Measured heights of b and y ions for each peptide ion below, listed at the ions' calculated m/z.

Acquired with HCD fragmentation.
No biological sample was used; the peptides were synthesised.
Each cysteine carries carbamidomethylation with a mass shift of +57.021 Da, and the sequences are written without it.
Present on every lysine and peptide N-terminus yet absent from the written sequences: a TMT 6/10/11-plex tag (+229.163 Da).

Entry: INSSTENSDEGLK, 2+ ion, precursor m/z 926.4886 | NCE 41
(343.254,71) = b1; (376.276,100) = y1; (457.297,53) = b2; (489.360,23) = y2; (544.329,32) = b3; (546.381,61) = y3; (631.361,33) = b4; (675.424,54) = y4
(732.409,21) = b5; (790.451,14) = y5; (861.452,27) = b6; (877.483,18) = y6; (975.494,17) = b7; (991.526,13) = y7; (1062.526,5) = b8; (1120.568,5) = y8
(1177.553,26) = b9; (1221.616,6) = y9; (1306.596,8) = b10; (1308.648,3) = y10; (1363.617,8) = b11; (1395.680,4) = y11; (1509.723,5) = y12

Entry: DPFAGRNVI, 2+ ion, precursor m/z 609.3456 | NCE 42
(132.102,2) = y1; (231.170,6) = y2; (345.197,81) = b1; (437.251,12) = y8^2; (442.250,8) = b2; (494.264,7) = b7^2; (501.314,3) = y4; (543.798,2) = b8^2
(558.336,4) = y5; (589.318,21) = b3; (629.373,6) = y6; (660.355,18) = b4; (717.377,10) = b5; (776.441,5) = y7; (873.494,100) = y8

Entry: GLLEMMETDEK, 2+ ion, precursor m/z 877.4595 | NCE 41
(287.192,75) = b1; (376.276,41) = y1; (400.276,90) = b2; (505.318,56) = y2; (513.360,53) = b3; (620.345,11) = y3; (642.402,100) = b4; (721.393,14) = y4
(773.443,41) = b5; (850.436,9) = y5; (904.483,15) = b6; (981.476,8) = y6; (1033.526,12) = b7; (1112.516,6) = y7; (1134.574,2) = b8; (1241.559,4) = y8
(1249.601,9) = b9; (1354.643,2) = y9; (1378.643,2) = b10

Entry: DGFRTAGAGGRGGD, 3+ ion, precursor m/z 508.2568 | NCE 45
(134.045,85) = y1; (191.066,37) = y2; (231.109,1) = y5^2; (248.088,12) = y3; (295.138,3) = y7^2; (345.197,64) = b1; (353.198,33) = b4^2; (402.219,100) = b2
(403.722,5) = b5^2; (404.189,4) = y4; (439.240,5) = b6^2; (461.210,13) = y5; (467.751,21) = b7^2; (487.742,6) = y11^2; (503.269,20) = b8^2; (518.232,65) = y6
(531.780,29) = b9^2; (549.287,63) = b3; (560.291,33) = b10^2; (589.269,30) = y7; (589.787,72) = y13^2; (646.290,90) = y8; (717.327,52) = y9; (818.375,41) = y10

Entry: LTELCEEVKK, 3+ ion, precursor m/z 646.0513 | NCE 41
(343.254,79) = b1; (367.270,12) = y2^2; (376.276,96) = y1; (416.805,24) = y3^2; (444.302,48) = b2; (481.326,20) = y4^2; (545.847,8) = y5^2; (573.345,100) = b3
(625.863,22) = y6^2; (682.405,16) = y7^2; (686.429,50) = b4; (733.534,27) = y2; (746.926,10) = y8^2; (797.450,20) = y9^2; (832.602,14) = y3; (846.459,26) = b5
(961.645,11) = y4; (975.502,27) = b6; (1090.687,11) = y5; (1104.544,48) = b7; (1203.613,23) = b8; (1250.718,18) = y6; (1363.802,8) = y7

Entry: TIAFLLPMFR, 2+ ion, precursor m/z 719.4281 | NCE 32
(175.119,53) = y1; (322.187,5) = y2; (331.218,62) = b1; (444.302,40) = b2; (515.339,45) = b3; (550.281,37) = y4; (662.407,49) = b4; (775.492,79) = b5
(888.576,100) = b6; (923.517,31) = y7; (994.554,52) = y8; (1107.638,44) = y9; (1116.669,8) = b8

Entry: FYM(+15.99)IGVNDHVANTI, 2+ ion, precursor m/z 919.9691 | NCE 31
(233.150,2) = y2; (347.193,1) = y3; (377.239,11) = b1; (517.298,1) = y5; (540.302,9) = b2; (654.357,8) = y6; (661.824,100) = b9^2; (687.337,11) = b3
(711.358,51) = b10^2; (746.876,39) = b11^2; (769.384,2) = y7; (800.421,13) = b4; (803.898,24) = b12^2; (854.422,7) = b13^2; (857.443,8) = b5; (883.427,3) = y8
(956.511,10) = b6; (1039.517,2) = y10; (1070.554,6) = b7; (1185.581,20) = b8; (1322.640,5) = b9

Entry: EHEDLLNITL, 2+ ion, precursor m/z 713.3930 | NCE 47
(132.102,5) = y1; (233.150,11) = y2; (359.213,32) = b1; (427.216,18) = b5^2; (496.272,42) = b2; (597.322,5) = b8^2; (625.314,13) = b3; (740.341,100) = b4
(853.425,18) = b5; (966.509,5) = b6; (1080.552,3) = b7

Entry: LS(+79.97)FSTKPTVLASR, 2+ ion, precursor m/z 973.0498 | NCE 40
(175.119,88) = y1; (262.151,21) = y2; (333.188,21) = y3; (343.254,97) = b1; (446.272,38) = y4; (545.341,24) = y5; (550.853,12) = y8^2; (601.377,17) = y9^2
(644.893,8) = y10^2; (646.388,26) = y6; (718.427,23) = y11^2; (743.441,100) = y7; (1100.699,19) = y8; (1201.747,10) = y9; (1288.779,25) = y10; (1435.847,20) = y11